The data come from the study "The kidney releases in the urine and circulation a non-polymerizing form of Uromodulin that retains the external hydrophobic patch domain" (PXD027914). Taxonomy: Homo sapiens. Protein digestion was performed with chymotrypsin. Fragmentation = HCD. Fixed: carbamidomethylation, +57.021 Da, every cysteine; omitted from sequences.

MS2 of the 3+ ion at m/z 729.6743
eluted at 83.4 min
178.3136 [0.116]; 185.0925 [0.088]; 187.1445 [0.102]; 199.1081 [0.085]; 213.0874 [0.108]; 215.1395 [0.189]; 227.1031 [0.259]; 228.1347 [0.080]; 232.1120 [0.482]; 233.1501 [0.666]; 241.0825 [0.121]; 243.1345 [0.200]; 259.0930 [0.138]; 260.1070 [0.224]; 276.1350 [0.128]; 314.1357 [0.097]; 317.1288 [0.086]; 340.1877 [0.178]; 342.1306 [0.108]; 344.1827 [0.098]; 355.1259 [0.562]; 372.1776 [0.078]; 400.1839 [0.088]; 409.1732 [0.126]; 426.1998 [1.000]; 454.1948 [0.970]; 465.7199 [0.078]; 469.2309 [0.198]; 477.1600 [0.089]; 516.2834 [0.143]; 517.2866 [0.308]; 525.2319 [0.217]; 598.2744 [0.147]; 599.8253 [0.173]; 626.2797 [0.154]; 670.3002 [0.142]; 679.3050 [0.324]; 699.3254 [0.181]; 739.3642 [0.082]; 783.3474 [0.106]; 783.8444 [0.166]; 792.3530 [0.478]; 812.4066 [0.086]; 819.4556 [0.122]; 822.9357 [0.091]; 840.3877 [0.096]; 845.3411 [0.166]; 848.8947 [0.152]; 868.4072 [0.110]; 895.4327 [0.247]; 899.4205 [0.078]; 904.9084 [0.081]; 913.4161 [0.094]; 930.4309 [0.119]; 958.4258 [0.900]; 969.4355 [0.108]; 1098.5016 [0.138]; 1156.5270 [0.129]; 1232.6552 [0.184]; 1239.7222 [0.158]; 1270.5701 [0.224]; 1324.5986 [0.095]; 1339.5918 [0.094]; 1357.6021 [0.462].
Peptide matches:
- CVGCPRDIPTNSPELEETL: very strong, 99%
Elemental formula: C90H147N25O34S2
Error: +1.2 ppm
Matched intensity: 58%
Bonds covered: 12 of 18
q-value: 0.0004
Source protein: Kininogen-1 (KNG1, P01042)
Organism: Homo sapiens
Observed mass: 2186.001 Da
Cleavage: one end was not made by the enzyme
Order taken from the database: C1-V2, P5-D7, P9-T10, P13-E14, T18-L19
Peak identities: {"int. SP": 185.0925, "int. PT": 199.1081, "y2-18": 215.1395, "int. PE": 227.1031, "a2": 232.1120, "y2": 233.1501, "int. EE-18": 241.0825, "int. EL": 243.1345, "int. EE": 259.0930, "b2": 260.1070, "int. SPE": 314.1357, "b3": 317.1288, "int. PEL": 340.1877, "y3-18": 344.1827, "int. ELE": 372.1776, "int. PTNS": 400.1839, "int. PELE": 469.2309, "b4": 477.1600, "int. PELEE": 598.2744, "int. PTNSPE": 626.2797, "b12-18(2+)": 670.3002, "b12(2+)": 679.3050, "int. PELEET": 699.3254, "b14-18(2+)": 783.3474, "b14-17(2+)": 783.8444, "b14(2+)": 792.3530, "y7-18": 812.4066, "b15-17(2+)": 840.3877, "b7": 845.3411, "b15(2+)": 848.8947, "b16-17(2+)": 904.9084, "b16(2+)": 913.4161, "a8": 930.4309, "b8": 958.4258, "b10": 1156.5270, "b11": 1270.5701, "b12-18": 1339.5918, "b12": 1357.6021}